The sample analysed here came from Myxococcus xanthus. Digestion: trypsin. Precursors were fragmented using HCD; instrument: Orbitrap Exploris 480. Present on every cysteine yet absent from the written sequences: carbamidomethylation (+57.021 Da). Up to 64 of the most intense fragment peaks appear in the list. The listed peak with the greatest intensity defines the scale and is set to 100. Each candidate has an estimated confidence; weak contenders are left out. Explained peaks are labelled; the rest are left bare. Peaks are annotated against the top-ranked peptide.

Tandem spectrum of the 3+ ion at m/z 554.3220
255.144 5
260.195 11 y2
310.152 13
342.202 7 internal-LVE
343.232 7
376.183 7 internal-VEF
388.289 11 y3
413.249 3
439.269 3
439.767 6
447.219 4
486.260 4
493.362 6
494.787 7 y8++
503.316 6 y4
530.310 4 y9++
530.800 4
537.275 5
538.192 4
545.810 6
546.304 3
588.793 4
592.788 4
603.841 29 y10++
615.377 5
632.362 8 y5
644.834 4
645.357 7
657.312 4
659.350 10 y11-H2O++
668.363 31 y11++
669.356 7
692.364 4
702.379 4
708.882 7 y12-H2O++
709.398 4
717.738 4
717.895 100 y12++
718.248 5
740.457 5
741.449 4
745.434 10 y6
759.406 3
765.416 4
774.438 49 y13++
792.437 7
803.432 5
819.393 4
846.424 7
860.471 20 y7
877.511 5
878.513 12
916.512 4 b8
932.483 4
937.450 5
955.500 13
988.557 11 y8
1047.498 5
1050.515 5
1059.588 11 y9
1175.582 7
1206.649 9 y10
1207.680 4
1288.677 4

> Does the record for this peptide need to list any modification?
No modifications to list.

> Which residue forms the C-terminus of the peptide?
Lysine (K)

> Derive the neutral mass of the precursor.
1659.944 Da = 3 × (m/z − 1.00728).

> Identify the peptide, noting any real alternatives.
ILVEFAKDIEDKIK (confidence 0.99)

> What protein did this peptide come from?
Large ribosomal subunit protein uL10 (rplJ, Q1D7U5), residues 93 to 106.

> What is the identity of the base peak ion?
m/z 717.895: y12++, the last 12 residues (VEFAKDIEDKIK), charge 2+.

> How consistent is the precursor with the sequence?
The theoretical value, m/z 554.3222, yields a relative error of -0.3 ppm.

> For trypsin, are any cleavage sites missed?
Missed cleavages: 2; C-terminal to K7 and K12.